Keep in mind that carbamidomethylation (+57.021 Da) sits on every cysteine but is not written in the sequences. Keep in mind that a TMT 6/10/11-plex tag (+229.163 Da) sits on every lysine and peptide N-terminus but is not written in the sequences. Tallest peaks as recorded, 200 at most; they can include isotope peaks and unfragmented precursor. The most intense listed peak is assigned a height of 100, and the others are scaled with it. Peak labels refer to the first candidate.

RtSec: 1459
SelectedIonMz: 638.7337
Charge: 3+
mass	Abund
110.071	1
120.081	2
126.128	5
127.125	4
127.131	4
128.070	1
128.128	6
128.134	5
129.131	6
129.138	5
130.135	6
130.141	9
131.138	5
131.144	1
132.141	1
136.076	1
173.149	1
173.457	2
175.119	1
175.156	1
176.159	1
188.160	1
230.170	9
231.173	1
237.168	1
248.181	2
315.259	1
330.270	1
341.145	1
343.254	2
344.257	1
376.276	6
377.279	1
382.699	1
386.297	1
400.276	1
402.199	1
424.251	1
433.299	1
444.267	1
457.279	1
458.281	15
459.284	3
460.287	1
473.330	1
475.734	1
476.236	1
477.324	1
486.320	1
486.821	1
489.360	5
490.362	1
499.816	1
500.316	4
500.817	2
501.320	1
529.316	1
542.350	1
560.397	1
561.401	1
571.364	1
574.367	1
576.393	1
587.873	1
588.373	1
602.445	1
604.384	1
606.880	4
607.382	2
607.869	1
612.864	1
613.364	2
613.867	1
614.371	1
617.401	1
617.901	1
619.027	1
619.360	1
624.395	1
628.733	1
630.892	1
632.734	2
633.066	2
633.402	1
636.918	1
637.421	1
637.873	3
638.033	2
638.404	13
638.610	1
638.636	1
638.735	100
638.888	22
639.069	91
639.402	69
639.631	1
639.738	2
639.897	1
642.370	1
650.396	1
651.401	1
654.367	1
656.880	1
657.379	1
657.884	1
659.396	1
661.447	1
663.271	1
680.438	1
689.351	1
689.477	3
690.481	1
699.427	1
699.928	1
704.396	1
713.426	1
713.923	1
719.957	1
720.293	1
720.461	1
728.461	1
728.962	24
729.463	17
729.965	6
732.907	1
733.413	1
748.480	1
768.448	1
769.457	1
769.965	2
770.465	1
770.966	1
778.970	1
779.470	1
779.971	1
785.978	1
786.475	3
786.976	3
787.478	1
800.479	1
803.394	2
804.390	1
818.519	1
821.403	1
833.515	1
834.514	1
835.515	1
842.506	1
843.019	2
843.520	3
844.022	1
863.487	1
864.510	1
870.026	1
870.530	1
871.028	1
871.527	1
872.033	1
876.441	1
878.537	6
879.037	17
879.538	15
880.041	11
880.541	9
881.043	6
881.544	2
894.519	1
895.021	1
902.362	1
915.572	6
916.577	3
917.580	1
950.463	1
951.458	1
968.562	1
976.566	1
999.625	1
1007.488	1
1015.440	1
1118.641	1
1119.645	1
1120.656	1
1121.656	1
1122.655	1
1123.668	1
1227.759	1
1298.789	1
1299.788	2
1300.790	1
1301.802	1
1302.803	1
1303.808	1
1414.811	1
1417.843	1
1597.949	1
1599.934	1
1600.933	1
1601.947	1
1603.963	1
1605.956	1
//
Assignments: 376.276 = y1 +K | 489.360 = y2 +L | 602.445 = y3 +I | 689.477 = y4 +S | 818.519 = y5 +E | 915.572 = y6 +P | 636.918 = y7++ +K | 680.438 = y8++ +S | 728.962 = y9++ +P | 786.475 = y10++ +D | 343.254 = b1 +I | 458.281 = b2 +D | 642.370 = b4 +PS | 999.625 = b5 +K | 500.316 = b5++ | 613.364 = b7++ +PE | 656.880 = b8++ +S | 713.426 = b9++ +I | 769.965 = b10++ +L | 719.957 = y9-H2O++ | 315.259 = a1 | 614.371 = a4 | 632.734 = p-H2O+++ | 638.735 = p+++ | 542.350 = internal PSK | 639.402 = internal PSKP | 657.379 = internal DPSK | 768.448 = internal PSKPE | 230.170 = tag ion | 126.128 = reporter | 127.125 = reporter | 127.131 = reporter | 128.128 = reporter | 128.134 = reporter | 129.131 = reporter | 129.138 = reporter | 130.135 = reporter | 130.141 = reporter | 131.138 = reporter | 131.144 = reporter | 132.141 = reporter M+1 | 231.173 = tag ion M+1 | 344.257 = b1 M+1 | 377.279 = y1 M+1 | 459.284 = b2 M+1 | 460.287 = b2 M+2 | 490.362 = y2 M+1 | 500.817 = b5++ M+1 | 501.320 = b5++ M+2 | 613.867 = b7++ M+1 | 633.066 = p-H2O+++ M+1 | 633.402 = p-H2O+++ M+2 | 637.421 = y7++ M+1 | 639.069 = p+++ M+1 | 690.481 = y4 M+1 | 713.923 = b9++ M+1 | 720.461 = y9-H2O++ M+1 | 729.463 = y9++ M+1 | 729.965 = y9++ M+2 | 770.465 = b10++ M+1 | 770.966 = b10++ M+2 | 786.976 = y10++ M+1 | 787.478 = y10++ M+2 | 916.577 = y6 M+1 | 917.580 = y6 M+2
Best match: IDPSKPESILK (confident)
PTMs: only the fixed ones
Chemical formula: C79[13C]12H155N16[15N]3O24
Share of listed intensity explained: 70%
Bond coverage: 10 of 10
Protein: LRP chaperone MESD (MESD, Q14696)
Position in protein: 96-106
Stretches of unproven order: none

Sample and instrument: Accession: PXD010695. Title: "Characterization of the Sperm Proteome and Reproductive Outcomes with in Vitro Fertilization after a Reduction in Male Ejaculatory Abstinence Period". Origin (species): Homo sapiens. The sample: material: sperm from semen; clinical group: normal. The proteins had been digested by trypsin. The spectra come from Orbitrap Fusion, and fragmentation was by HCD.